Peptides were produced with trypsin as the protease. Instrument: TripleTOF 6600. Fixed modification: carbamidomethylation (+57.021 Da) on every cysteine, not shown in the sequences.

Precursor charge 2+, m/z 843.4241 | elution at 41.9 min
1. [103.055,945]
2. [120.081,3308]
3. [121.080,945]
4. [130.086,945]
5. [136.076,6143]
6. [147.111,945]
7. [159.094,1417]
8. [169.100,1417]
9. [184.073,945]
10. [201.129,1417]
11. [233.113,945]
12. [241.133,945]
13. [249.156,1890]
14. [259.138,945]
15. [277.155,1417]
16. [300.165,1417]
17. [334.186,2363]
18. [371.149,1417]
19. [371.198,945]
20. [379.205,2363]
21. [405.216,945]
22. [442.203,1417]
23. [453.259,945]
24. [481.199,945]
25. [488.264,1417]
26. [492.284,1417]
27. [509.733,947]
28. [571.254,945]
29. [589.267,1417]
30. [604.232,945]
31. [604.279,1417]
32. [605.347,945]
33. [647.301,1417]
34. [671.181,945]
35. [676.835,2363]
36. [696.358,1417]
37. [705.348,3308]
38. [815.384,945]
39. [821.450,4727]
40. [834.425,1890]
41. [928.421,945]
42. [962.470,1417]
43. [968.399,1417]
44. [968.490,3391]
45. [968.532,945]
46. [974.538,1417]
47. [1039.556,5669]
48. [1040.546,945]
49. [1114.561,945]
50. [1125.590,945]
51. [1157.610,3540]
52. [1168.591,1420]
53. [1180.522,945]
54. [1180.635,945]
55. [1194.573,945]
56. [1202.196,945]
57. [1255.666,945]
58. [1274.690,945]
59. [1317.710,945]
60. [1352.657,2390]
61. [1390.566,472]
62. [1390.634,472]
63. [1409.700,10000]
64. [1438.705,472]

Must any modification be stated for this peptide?
No.

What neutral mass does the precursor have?
That works out to 1684.834 Da: (m/z − 1.00728) × 2.

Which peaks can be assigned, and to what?
147.111 is y1; 379.205 is y3; 492.284 is y4; 821.450 is y7; 1039.556 is y9; 1168.591 is y10; 1352.657 is y12; 676.835 is y12++; 1409.700 is y13; 705.348 is y13++; 277.155 is b2; 647.301 is b6; 1194.573 is b11; 1438.705 is b13; 130.086 is y1-NH3; 696.358 is y13-H2O++; 249.156 is a2; 834.425 is precursor-H2O++; 120.081 is imm F; 136.076 is imm Y

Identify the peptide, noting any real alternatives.
YLGPSEAFSEILMTK
P(correct): 0.99

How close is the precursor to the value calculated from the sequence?
Error in ppm: -2.7 (calculated m/z 843.4264).

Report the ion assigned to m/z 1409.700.
That peak, m/z 1409.700, is y13: the last 13 residues (GPSEAFSEILMTK), charge 1+.